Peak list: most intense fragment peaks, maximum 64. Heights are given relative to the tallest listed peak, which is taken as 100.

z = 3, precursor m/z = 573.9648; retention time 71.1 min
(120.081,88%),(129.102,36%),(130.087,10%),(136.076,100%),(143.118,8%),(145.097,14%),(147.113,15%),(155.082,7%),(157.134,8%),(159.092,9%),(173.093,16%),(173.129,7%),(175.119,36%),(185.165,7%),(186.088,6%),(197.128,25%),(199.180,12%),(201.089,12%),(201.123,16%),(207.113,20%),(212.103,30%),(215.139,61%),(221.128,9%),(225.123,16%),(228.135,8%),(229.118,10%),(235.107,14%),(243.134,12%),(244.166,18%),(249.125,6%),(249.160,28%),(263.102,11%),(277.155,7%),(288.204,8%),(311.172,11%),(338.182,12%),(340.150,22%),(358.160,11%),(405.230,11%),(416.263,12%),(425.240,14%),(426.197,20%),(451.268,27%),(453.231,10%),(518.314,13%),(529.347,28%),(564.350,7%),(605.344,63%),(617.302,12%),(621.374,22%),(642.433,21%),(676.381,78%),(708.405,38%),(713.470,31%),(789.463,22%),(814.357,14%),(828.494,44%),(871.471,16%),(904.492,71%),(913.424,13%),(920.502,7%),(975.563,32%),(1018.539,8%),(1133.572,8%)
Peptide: LYPNVDFYSGIIYR (high)
Modified residues: none
Theoretical neutral mass: 1718.8668 Da
Bond coverage: 10 of 13
Neutral mass: 1718.873 Da
Order taken from the database: L1-Y2, P3-V5
Peak identities:
(120.081,88%) <imm(F)>,(129.102,36%) <?>,(130.087,10%) <?>,(136.076,100%) <imm(Y)>,(143.118,8%) <?>,(145.097,14%) <?>,(147.113,15%) <?>,(155.082,7%) <?>,(157.134,8%) <?>,(159.092,9%) <?>,(173.093,16%) <?>,(173.129,7%) <?>,(175.119,36%) <y1>,(185.165,7%) <?>,(186.088,6%) <?>,(197.128,25%) <?>,(199.180,12%) <?>,(201.089,12%) <?>,(201.123,16%) <?>,(207.113,20%) <?>,(212.103,30%) <?>,(215.139,61%) <?>,(221.128,9%) <?>,(225.123,16%) <?>,(228.135,8%) <?>,(229.118,10%) <?>,(235.107,14%) <?>,(243.134,12%) <?>,(244.166,18%) <?>,(249.125,6%) <?>,(249.160,28%) <a2>,(263.102,11%) <?>,(277.155,7%) <b2>,(288.204,8%) <?>,(311.172,11%) <internal-PNV>,(338.182,12%) <y2>,(340.150,22%) <?>,(358.160,11%) <?>,(405.230,11%) <?>,(416.263,12%) <?>,(425.240,14%) <?>,(426.197,20%) <internal-PNVD>,(451.268,27%) <y3>,(453.231,10%) <?>,(518.314,13%) <?>,(529.347,28%) <?>,(564.350,7%) <y4>,(605.344,63%) <?>,(617.302,12%) <?>,(621.374,22%) <y5>,(642.433,21%) <?>,(676.381,78%) <?>,(708.405,38%) <y6>,(713.470,31%) <?>,(789.463,22%) <?>,(814.357,14%) <?>,(828.494,44%) <?>,(871.471,16%) <y7>,(904.492,71%) <?>,(913.424,13%) <?>,(920.502,7%) <?>,(975.563,32%) <?>,(1018.539,8%) <y8>,(1133.572,8%) <y9>

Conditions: organism=Maribacter sp. MAR_2009_72. Experimental condition: strain: MAR_2009_72 (DSM 29384); material: cells; medium: HaHa_100V with 0.3 g/L casamino acids; treatment: galactose; dose: 2 g/L; time: harvest at OD600 0.25. The proteins underwent trypsin digestion. Fragmentation by HCD; spectra measured on Q Exactive HF.